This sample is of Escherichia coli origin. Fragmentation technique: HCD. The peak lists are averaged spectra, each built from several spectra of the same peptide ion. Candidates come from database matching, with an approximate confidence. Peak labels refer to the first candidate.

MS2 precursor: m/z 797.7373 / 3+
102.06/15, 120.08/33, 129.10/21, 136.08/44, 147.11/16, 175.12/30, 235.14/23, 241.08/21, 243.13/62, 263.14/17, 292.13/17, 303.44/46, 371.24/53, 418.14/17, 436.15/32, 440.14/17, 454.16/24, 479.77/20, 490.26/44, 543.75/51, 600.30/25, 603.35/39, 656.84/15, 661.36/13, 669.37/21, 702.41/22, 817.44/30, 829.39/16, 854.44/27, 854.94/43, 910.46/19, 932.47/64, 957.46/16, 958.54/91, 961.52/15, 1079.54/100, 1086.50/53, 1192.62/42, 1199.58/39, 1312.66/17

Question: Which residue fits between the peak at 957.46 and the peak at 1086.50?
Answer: The gap amounts to 129.04; the matching residue is glutamate (E) at residue mass 129.04.

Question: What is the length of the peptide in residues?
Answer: Number of residues: 20.

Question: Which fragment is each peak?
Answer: 175.12: y1 +R | 490.26: y4 +SVE | 603.35: y5 +L | 702.41: y6 +V | 817.44: y7 +D | 932.47: y8 +D | 1079.54: y9 +F | 1192.62: y10 +L | 371.24: b3 +RLT | 669.37: b6 +PSN | 829.39: b7 +C[+57.0215] | 957.46: b8 +Q | 1086.50: b9 +E | 543.75: b9^2 | 1199.58: b10 +L | 600.30: b10^2 | 1312.66: b11 +L | 656.84: b11^2 | 243.13: int(EL) | 418.14: int(C[+57.0215]QE) | 102.06: imm. E | 120.08: imm. F

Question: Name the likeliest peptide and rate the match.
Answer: RLTPSNC[+57.0215]QELLFDDVLSVER (0.99)